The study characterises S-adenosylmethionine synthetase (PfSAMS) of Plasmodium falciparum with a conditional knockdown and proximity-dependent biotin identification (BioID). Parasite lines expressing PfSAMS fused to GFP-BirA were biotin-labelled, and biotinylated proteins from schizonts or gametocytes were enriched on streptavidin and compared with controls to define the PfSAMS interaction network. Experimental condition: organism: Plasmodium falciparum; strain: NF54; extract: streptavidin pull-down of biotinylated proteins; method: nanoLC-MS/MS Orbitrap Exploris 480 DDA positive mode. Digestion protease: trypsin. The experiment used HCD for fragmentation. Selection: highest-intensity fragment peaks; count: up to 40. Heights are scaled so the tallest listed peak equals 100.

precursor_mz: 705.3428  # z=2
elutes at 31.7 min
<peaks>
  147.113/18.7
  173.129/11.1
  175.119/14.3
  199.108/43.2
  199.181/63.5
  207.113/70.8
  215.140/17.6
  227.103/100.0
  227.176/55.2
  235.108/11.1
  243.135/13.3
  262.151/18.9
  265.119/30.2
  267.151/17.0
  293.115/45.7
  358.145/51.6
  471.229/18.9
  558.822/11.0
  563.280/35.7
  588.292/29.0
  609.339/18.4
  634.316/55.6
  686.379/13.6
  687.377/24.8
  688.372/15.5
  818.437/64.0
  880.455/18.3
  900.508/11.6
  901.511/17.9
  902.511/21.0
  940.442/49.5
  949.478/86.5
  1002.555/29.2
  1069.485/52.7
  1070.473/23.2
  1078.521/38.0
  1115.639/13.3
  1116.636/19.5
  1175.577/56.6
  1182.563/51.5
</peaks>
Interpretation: SFPEMLAATAESR [0.99]
Chemical formula: C60H96N16O21S; Calculated monoisotopic mass: 1408.6657 Da; Precursor mass error: +3.8 ppm; Matched intensity: 41%; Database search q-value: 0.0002
Marked peaks: y9 (949.478), a2 (207.113), y8 (818.437), y11 (1175.577), y6 (634.316), internal PEM (358.145), y10 (1078.521), y5 (563.280), y11++ (588.292), internal PEML (471.229), y2 (262.151), y1 (175.119), b2 (235.108)